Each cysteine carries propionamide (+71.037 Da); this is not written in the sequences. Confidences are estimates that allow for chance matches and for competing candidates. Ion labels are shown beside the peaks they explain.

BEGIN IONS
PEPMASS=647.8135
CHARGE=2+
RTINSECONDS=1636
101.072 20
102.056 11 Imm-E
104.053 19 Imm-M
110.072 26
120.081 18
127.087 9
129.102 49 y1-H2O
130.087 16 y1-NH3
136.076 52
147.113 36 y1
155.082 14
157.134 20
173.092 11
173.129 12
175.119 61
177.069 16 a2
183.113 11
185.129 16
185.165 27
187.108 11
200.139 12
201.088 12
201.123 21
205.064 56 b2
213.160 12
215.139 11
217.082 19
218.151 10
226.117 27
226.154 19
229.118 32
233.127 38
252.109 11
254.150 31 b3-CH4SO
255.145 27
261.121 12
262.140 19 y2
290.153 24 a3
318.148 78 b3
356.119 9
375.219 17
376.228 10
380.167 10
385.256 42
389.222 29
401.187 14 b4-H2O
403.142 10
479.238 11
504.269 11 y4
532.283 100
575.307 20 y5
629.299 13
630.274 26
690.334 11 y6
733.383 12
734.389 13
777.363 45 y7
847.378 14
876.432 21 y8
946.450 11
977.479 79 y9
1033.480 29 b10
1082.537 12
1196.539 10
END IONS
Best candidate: M[+15.9949]GITVSDAELDK (0.99)
Modifications: oxidation on M1
Formula: C53H91N13O22S
Observed mass: 1293.612 Da
Residues whose order the peaks leave open: M1-G2, E9-L10

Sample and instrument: Protein cleavage by trypsin. Tandem mass spectra were obtained on Q Exactive.